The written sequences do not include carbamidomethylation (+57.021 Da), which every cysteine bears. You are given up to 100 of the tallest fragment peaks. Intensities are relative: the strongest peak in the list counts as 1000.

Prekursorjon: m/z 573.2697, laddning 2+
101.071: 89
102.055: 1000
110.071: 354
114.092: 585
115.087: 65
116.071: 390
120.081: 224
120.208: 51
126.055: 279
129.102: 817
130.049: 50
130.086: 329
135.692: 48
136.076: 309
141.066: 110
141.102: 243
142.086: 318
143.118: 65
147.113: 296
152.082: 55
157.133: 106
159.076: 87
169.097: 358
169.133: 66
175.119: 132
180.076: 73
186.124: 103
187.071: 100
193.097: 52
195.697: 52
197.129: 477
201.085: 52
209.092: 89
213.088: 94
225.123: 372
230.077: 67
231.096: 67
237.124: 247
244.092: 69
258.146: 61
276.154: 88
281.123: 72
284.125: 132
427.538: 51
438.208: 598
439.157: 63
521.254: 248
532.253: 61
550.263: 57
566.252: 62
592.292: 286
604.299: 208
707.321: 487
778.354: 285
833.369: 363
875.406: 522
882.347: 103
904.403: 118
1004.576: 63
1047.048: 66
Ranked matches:
- [Acetyl]-VEPADASGTEK: very strong
Error: +0.0 ppm
Intensity explained: 49%
Backbone bonds with an ion: 8 of 10
Organism: Homo sapiens
Precursor neutral mass: 1144.525 Da
Fragment ions: 147.113 (y1 +K), 276.154 (y2 +E), 521.254 (y5 +SGT), 592.292 (y6 +A), 707.321 (y7 +D), 778.354 (y8 +A), 875.406 (y9 +P), 438.208 (y9²⁺), 142.086 (b1 +[Acetyl]-V), 129.102 (y1-H2O), 130.086 (y1-NH3), 258.146 (y2-H2O), 114.092 (a1), 284.125 (int(PAD)), 102.055 (immonium E)

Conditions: The sample under study is from Homo sapiens. enzyme=trypsin. The data were collected using HCD fragmentation.